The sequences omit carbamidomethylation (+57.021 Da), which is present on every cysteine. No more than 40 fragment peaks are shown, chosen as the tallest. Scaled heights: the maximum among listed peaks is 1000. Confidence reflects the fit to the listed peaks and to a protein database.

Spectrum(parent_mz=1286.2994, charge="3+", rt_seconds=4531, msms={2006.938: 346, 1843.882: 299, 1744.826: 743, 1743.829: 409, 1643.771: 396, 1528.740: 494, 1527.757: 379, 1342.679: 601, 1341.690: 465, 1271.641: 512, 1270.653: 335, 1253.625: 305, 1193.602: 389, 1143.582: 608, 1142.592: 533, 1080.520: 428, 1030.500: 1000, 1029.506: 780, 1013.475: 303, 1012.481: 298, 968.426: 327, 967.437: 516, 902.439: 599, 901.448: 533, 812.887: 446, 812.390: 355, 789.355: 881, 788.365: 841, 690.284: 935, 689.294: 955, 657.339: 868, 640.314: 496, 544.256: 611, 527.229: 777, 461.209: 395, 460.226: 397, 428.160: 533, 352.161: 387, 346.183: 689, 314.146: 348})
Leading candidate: QNAMVLPQWNAN[+0.9840]ANAILYVTDGEAQIQIVNDN[+0.9840]GNR [speculative] or QNAMVLPQWNANAN[+0.9840]AILYVTDGEAQIQIVNDN[+0.9840]GNR [speculative] or QNAMVLPQWNANANAILYVTDGEAQIQIVN[+0.9840]DNGNR via the M+1 peak [speculative] or QNAMVLPQWN[+0.9840]ANANAILYVTDGEAQIQIVNDN[+0.9840]GNR [speculative]
Measured neutral mass: 3855.876 Da
Peak assignments (first sequence): 1030.500 is y9, 690.284 is y6, 789.355 is y7, 657.339 is b6, 527.229 is b5-NH3, 1744.826 is y16, 346.183 is y3, 544.256 is b5, 1143.582 is y10, 1342.679 is y12, 902.439 is y8, 428.160 is b4-NH3, 1271.641 is y11, 640.314 is b6-NH3, 1528.740 is y14, 1643.771 is y15, 461.209 is y4, 314.146 is b3, 2006.938 is y18, 1253.625 is b11, 1013.475 is y9-NH3, 1843.882 is y17, 1012.481 is y9-H2O

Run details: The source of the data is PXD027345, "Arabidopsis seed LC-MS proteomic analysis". Species of origin: Arabidopsis thaliana. The study follows total protein levels in Arabidopsis seeds at five physiological stages of germination: dry seed and 6, 26, 48 and 72 hours after imbibition, each in three biological replicates. The proteome was compared with total and polysome-associated mRNA from the same extracts to test whether changes in polysome association precede changes in protein abundance. Experimental condition: strain: Columbia-0; material: germinating seeds; genotype: wild type; extract: total protein, chloroform/methanol precipitation, tryptic digest. Proteolysis was carried out with trypsin. Data were collected with HCD fragmentation on Q Exactive HF.